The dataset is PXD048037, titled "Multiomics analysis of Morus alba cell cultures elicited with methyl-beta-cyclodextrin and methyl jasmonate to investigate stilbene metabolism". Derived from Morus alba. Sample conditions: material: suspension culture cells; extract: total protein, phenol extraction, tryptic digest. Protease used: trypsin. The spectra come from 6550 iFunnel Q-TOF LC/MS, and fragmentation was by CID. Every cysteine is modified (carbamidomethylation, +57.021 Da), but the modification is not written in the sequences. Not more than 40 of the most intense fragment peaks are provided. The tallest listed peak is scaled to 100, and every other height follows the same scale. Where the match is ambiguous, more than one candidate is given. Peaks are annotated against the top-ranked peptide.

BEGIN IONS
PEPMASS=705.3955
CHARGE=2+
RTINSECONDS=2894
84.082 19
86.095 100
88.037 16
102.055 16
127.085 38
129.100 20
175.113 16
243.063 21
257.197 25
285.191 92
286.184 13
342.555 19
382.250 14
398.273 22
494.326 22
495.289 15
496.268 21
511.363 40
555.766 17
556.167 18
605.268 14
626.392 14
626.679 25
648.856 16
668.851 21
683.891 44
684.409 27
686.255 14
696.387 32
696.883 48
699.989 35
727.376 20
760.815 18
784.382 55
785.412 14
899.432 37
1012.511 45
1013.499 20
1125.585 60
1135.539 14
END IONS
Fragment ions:
ion	m/z
immonium L/I	86.095
immonium E	102.055
a(2)	257.197
b(2)	285.191
b(3)	398.273
b(4)-NH3	494.326
b(4)	511.363
b(5)	626.392
y(12)²⁺	648.856
parent-H2O²⁺	696.387
parent-NH3²⁺	696.883
y(7)	727.376
y(8)	784.382
y(9)	899.432
y(10)	1012.511
y(11)	1125.585
Best match: IK[Carbamyl]ILDGPPGTAER [35%] or [Carbamyl]-IKILDGPPGTAER [5%] or anything else [60%]
Same sequence; the site is what is uncertain.
Observed mass: 1408.776 Da